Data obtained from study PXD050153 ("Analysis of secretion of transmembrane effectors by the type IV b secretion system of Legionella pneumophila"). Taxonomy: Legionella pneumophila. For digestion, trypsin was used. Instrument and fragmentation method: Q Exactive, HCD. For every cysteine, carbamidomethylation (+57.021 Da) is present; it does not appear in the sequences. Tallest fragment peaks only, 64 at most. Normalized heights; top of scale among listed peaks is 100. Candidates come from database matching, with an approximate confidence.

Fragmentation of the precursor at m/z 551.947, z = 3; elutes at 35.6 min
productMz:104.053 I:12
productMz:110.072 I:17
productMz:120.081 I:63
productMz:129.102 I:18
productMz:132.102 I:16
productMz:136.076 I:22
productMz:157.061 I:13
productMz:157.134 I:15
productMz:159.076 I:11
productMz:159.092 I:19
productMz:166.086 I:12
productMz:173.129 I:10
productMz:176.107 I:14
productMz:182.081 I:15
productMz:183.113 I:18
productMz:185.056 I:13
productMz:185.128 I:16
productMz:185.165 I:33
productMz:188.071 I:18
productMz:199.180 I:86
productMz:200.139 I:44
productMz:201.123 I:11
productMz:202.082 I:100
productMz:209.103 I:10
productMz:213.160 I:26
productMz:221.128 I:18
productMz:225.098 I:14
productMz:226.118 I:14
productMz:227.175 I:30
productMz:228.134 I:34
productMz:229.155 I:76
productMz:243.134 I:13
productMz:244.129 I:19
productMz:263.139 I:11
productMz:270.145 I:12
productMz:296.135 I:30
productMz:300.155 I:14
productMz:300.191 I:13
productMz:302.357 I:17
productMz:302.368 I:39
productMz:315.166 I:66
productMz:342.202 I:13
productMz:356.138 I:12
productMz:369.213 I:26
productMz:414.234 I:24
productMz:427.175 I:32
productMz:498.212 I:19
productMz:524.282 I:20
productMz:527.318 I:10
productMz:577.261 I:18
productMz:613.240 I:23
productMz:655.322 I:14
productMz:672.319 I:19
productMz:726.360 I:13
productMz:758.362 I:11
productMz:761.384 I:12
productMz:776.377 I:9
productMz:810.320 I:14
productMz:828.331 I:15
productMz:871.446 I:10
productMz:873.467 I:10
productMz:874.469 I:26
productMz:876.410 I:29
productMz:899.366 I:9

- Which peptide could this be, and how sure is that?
  SNLVLAGGTDAMSHAPL (confidence 99%)

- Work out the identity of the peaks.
  - 104.05: Imm-M
- 110.07: Imm-H
- 132.10: y1
- 185.06: b2-NH3
- 202.08: b2
- 229.16: y2
- 296.14: internal SHA
- 300.19: y3
- 315.17: b3
- 356.14: internal MSH
- 414.23: b4
- 427.18: internal AMSH
- 524.28: y5
- 527.32: b5
- 655.32: y6
- 726.36: y7

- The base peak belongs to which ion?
  m/z 202.082 is labelled b2, which refers to the first 2 residues (SN), charge 1+.

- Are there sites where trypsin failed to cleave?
  Zero.

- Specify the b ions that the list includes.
  b2, b3, b4 and b5.

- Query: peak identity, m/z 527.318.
  m/z 527.318, ion b5, the first 5 residues (SNLVL), charge 1+.